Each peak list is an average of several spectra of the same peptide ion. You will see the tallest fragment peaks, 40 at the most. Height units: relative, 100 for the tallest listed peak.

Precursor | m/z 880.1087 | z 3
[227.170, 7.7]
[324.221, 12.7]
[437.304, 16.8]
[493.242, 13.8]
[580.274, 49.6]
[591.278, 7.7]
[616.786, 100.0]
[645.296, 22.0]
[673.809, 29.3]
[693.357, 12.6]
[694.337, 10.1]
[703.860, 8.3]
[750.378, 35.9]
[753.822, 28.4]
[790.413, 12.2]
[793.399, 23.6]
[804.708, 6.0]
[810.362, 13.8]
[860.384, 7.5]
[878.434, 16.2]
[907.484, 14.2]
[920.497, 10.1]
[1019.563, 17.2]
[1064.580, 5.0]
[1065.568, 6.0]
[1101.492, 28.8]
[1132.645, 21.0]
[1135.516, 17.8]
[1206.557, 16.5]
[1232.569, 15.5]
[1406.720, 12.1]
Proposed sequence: ILPLPGDVDVIC(+57.02)GGPPC(+57.02)QGISGFNR (confidence 99%)
PTMs: carbamidomethylation on C12 and carbamidomethylation on C17
Matched peaks: 493.242 y4 | 580.274 y5 | 693.357 y6 | 750.378 y7 | 878.434 y8 | 1135.516 y10 | 1232.569 y11 | 616.786 y11(2+) | 645.296 y12(2+) | 673.809 y13(2+) | 753.822 y14(2+) | 810.362 y15(2+) | 1101.492 y21(2+) | 1206.557 y23(2+) | 804.708 y23(3+) | 227.170 b2 | 324.221 b3 | 437.304 b4 | 920.497 b9 | 1019.563 b10 | 1132.645 b11 | 1406.720 b14

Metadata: Origin (species): Zea mays. The peptide ions were fragmented by CID.